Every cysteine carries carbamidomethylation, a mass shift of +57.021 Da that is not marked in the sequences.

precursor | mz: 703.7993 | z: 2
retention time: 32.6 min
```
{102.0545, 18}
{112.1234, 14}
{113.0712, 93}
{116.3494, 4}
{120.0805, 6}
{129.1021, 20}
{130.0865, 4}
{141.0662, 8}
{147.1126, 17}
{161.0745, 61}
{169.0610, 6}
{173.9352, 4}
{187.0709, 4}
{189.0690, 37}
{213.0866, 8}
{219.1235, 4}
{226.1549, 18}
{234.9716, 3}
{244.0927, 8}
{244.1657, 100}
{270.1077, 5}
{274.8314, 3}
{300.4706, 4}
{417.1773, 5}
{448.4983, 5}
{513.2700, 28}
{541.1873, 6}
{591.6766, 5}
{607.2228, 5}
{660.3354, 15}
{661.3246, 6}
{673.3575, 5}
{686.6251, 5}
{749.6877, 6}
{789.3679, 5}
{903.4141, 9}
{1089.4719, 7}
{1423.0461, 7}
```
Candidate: GMEGENEFGPDPK
Confidence in the match: 99%
PTMs: none | Elemental formula: C59H87N15O23S | Precursor error: +1.5 ppm | Share of listed intensity explained: 67% | Source protein: Aminopeptidase C (TPE_0618, S6A830) | Residues: 77-89 | Neutral mass: 1405.584 Da | Order taken from the database: G1-M2, G4-E5, G9-D11
Marked peaks:
* 147.1126 = y1+
* 244.1657 = y2+
* 513.2700 = y5+
* 660.3354 = y6+
* 789.3679 = y7+
* 903.4141 = y8+
* 1089.4719 = y10+
* 189.0690 = b2+
* 129.1021 = y1-H2O+
* 130.0865 = y1-NH3+
* 226.1549 = y2-H2O+
* 161.0745 = a2+
* 169.0610 = int EG-H2O
* 187.0709 = int EG
* 213.0866 = int PD
* 244.0927 = int EN
* 270.1077 = int GPD
* 417.1773 = int FGPD
* 102.0545 = imm E
* 120.0805 = imm F

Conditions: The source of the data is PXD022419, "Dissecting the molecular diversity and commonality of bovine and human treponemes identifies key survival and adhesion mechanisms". Experimental condition: organism: Treponema pedis; material: cell pellet. Digest: trypsin. Measurements were performed with Q Exactive as the instrument.